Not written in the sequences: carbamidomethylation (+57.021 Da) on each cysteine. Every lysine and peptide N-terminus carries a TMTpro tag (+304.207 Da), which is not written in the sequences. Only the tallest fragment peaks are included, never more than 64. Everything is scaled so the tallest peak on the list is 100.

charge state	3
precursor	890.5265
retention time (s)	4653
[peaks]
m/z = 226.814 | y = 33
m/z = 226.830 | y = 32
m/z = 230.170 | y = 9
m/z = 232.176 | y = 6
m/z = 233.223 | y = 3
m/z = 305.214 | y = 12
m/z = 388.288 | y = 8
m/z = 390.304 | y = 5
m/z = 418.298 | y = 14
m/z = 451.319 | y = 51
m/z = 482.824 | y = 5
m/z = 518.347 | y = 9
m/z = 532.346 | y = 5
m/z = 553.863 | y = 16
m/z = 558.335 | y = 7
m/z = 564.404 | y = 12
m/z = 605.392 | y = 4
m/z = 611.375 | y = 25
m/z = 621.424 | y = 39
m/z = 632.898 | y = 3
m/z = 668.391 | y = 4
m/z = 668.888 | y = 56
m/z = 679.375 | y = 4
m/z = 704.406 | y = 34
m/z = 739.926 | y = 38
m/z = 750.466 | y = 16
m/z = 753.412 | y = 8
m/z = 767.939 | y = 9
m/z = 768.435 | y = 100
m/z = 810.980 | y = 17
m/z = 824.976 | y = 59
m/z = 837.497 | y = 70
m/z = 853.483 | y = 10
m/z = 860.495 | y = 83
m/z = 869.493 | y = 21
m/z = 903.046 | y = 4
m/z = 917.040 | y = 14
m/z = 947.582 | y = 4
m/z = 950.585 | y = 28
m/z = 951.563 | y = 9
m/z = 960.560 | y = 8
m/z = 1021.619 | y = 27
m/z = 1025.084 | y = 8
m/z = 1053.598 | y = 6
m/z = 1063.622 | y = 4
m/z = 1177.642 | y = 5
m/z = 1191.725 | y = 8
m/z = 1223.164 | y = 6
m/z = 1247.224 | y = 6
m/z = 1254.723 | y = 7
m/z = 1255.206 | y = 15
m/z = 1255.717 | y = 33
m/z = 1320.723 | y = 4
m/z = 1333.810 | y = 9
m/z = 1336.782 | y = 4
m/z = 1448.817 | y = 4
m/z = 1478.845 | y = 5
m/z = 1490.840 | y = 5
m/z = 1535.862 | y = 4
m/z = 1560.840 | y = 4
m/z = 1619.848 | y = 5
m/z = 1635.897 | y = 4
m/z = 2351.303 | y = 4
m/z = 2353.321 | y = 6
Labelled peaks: y_1 +K (451.319) | y_2 +L (564.404) | y_3 +G (621.424) | y_4 +E (750.466) | y_5 +S (837.497) | y_6 +I (950.585) | y_7 +A (1021.619) | y_9 +GL (1191.725) | y_11 +AA (1333.810) | y_12 +D (1448.817) | b_1 +I (418.298) | b_2 +N (532.346) | b_3^2+ +K (482.824) | b_4^2+ +A (518.347) | b_5^2+ +A (553.863) | b_6^2+ +D (611.375) | b_7 +D (1336.782) | b_7^2+ (668.888) | b_8^2+ +A (704.406) | b_9 +A (1478.845) | b_9^2+ (739.926) | b_10 +G (1535.862) | b_10^2+ (768.435) | b_11^2+ +L (824.976) | b_12^2+ +A (860.495) | b_13^2+ +I (917.040) | b_14^2+ +S (960.560) | b_15^2+ +E (1025.084) | b_16^2+ +G (1053.598) | a_1 (390.304) | whole tag (305.214)
Best candidate: INKAADDAAGLAISEGLK
ID confidence: high
PTMs: only the fixed ones | Formula: C99[13C]21H204N24[15N]6O36 | Mass error: -0.2 ppm | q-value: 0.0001 | Taxon: Bdellovibrio bacteriovorus | Precursor neutral mass: 2668.558 Da | Order not fixed by the main ion series: none

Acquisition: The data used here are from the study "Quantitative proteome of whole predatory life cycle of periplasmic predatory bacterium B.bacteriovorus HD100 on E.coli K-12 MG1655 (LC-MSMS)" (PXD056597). The sample comes from Bdellovibrio bacteriovorus HD100. Sample details: strain: HD100 and K-12 MG1655; material: cell pellet; genotype: wild type; medium: Ca/HEPES buffer. The sample was digested using trypsin. The mass spectrometer used for acquisition was Orbitrap Fusion Lumos.